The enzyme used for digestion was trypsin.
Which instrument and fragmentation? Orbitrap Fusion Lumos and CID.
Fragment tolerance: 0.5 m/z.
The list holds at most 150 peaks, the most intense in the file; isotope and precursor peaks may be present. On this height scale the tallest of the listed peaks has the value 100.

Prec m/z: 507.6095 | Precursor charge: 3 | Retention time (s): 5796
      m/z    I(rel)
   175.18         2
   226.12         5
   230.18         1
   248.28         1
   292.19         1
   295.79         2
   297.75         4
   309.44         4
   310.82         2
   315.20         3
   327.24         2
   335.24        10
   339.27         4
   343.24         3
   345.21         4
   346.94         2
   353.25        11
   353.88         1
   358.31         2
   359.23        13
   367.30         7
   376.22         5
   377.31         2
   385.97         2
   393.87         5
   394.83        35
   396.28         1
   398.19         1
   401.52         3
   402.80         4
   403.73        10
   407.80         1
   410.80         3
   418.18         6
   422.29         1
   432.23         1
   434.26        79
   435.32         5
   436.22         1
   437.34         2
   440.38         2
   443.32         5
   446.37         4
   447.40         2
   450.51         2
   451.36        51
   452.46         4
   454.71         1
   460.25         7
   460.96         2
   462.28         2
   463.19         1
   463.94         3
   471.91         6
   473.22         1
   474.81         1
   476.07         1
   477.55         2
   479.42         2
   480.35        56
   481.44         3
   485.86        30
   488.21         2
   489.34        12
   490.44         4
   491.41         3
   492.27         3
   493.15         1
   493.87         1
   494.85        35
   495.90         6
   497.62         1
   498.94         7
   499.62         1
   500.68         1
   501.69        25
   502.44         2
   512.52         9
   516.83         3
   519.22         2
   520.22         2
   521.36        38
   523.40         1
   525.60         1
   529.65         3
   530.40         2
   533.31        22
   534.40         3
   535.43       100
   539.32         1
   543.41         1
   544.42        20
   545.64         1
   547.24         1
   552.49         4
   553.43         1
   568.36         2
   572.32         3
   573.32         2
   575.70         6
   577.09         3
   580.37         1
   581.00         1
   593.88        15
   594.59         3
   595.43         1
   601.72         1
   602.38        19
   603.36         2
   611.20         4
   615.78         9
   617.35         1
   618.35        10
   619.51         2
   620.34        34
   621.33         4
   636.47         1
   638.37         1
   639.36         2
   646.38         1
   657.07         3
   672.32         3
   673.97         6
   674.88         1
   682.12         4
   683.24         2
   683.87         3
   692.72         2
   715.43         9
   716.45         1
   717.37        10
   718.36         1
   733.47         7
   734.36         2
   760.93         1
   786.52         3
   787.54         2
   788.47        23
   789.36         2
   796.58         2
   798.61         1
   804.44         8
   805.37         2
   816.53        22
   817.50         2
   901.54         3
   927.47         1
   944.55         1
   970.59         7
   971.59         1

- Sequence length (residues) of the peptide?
  A total of 11 residues.

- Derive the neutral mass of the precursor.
  1519.807 Da. Working: subtract the proton mass 1.00728 from the m/z, then multiply by 3.

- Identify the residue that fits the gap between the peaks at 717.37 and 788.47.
  Peak-to-peak difference 71.10; matches alanine (A), residue mass 71.04.

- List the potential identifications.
  1) [+229.1629]-EC[+57.0215]VVALSVVC[+57.0215]R	0.99

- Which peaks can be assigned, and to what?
  535.43 b8-H2O^2 | 434.26 y3 | 451.36 b6^2 | 394.83 b5^2 | 494.85 b7^2 | 620.34 y5 | 485.86 b7-H2O^2 | 788.47 b5 | 533.31 y4 | 544.42 b8^2 | 602.38 y5-H2O | 593.88 b9^2 | 359.23 b1 | 717.37 b4 | 618.35 b3 | 335.24 y2 | 715.43 y6-H2O | 804.44 y7 | 367.30 y6^2 | 733.47 y6 | 970.59 b7-H2O | 435.32 y3 iso1 | 621.33 y5 iso1 | 402.80 y7^2 | 534.40 y4 iso1 | 901.54 b6 | 619.51 b3 iso1 | 805.37 y7 iso1 | 175.18 y1 | 789.36 b5 iso1 | 603.36 y5-H2O iso1 | 734.36 y6 iso1 | 716.45 y6-H2O iso1 | 718.36 b4 iso1 | 971.59 b7-H2O iso1

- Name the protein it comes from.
  Lysophosphatidylcholine acyltransferase 1 (LPCAT1, Q8NF37), residues 403 to 413.